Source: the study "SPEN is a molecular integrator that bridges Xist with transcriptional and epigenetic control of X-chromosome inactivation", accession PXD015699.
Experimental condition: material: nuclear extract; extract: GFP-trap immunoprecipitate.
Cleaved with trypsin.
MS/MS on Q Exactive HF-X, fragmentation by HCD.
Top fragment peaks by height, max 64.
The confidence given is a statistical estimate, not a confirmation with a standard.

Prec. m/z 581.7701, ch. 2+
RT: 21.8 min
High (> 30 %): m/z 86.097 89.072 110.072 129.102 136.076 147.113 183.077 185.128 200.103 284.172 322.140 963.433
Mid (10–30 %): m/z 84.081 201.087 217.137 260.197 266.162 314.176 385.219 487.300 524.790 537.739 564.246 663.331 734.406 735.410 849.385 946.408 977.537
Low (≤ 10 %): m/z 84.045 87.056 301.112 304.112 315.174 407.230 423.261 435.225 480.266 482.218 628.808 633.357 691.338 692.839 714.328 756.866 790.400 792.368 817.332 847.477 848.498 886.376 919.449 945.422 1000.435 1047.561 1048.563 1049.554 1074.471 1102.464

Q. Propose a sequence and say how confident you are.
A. AQNGEFMTHK
Chance of being right: 0.99

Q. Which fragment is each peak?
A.
* 84.045 = imm(E-H2O)
* 84.081 = imm(K-NH3)
* 87.056 = imm(N)
* 110.072 = imm(H)
* 129.102 = y1-H2O+
* 147.113 = y1+
* 183.077 = b2-NH3+
* 200.103 = b2+
* 266.162 = y2-H2O+
* 284.172 = y2+
* 301.112 = internal NGE
* 385.219 = y3+
* 482.218 = y8++
* 537.739 = y9-NH3++
* 663.331 = y5+
* 792.368 = y6+
* 849.385 = y7+
* 945.422 = y8-H2O+
* 946.408 = y8-NH3+
* 963.433 = y8+
* 1074.471 = y9-NH3+